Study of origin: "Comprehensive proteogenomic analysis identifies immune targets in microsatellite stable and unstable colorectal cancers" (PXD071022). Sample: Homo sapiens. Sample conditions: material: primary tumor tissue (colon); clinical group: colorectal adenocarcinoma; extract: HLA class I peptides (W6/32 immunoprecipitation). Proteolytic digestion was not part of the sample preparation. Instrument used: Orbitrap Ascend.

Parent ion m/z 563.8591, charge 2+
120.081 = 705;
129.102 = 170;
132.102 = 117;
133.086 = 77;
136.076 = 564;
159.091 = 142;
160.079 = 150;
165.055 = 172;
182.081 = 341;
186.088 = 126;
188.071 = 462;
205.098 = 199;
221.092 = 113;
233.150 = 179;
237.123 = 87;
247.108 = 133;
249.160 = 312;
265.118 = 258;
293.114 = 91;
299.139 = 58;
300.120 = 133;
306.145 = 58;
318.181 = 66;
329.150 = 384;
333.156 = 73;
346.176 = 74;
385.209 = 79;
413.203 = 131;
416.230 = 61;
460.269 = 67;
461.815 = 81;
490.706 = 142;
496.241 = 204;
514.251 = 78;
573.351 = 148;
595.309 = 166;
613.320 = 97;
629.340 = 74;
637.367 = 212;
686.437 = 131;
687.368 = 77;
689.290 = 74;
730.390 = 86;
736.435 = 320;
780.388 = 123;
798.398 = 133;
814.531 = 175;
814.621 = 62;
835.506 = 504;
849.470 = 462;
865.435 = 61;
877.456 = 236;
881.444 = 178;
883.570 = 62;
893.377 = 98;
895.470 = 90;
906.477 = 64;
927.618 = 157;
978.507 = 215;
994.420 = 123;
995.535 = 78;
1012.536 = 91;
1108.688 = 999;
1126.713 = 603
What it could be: {"QAIKLLVRW": 0.90}
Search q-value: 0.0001
Ion assignments:
imm(W)	159.091
y1	205.098
y3	460.269
b8++	461.815
y4	573.351
y5	686.437
y6	814.531
y7	927.618
precursor	1126.713
Probable second peptide in the scan: EYVVRTFTL, 2+, precursor 564.31. Ions: y1 132.102, y2 233.150, b2 293.114, y5 637.367, y6 736.435, y7 835.506, b7 895.470